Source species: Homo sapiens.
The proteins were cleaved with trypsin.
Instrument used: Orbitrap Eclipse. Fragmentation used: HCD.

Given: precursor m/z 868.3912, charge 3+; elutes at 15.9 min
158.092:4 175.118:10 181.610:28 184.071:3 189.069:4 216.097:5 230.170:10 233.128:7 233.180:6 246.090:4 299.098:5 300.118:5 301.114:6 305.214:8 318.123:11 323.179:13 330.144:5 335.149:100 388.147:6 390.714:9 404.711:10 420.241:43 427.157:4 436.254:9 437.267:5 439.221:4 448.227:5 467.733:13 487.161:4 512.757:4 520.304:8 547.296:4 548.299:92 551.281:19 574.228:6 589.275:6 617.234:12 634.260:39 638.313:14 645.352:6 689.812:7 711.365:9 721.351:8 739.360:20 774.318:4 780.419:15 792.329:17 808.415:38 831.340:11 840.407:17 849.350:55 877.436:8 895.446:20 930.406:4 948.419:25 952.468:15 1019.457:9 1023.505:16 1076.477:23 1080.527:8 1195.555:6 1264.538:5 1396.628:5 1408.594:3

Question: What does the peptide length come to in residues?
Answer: Peptide length = 24 residues.

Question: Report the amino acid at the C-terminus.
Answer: The residue is arginine (R).

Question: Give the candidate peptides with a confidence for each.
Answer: (+304.21)-DQPYSGAGDGSGMGAVGGTPSDC(+57.02)R [strong, 90%]

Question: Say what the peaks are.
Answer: y1-NH3 (158.092) | y1 (175.118) | int(GM) (189.069) | int(SGA) (216.097) | int(GMG) (246.090) | int(PSD) (300.118) | int(GAGD) (301.114) | intact tag (305.214) | y2-NH3 (318.123) | y2 (335.149) | b1 (420.241) | a2 (520.304) | b2 (548.299) | y5-NH3 (617.234) | y5 (634.260) | b3 (645.352) | y7-H2O (774.318) | a4 (780.419) | y7 (792.329) | b4 (808.415) | y8-H2O (831.340) | y8 (849.350) | b5-H2O (877.436) | b5 (895.446) | y9-H2O (930.406) | y9 (948.419) | b6 (952.468) | y10 (1019.457) | b7 (1023.505) | y11 (1076.477) | b8 (1080.527) | b9 (1195.555) | y13 (1264.538) | b12 (1396.628) | y15 (1408.594)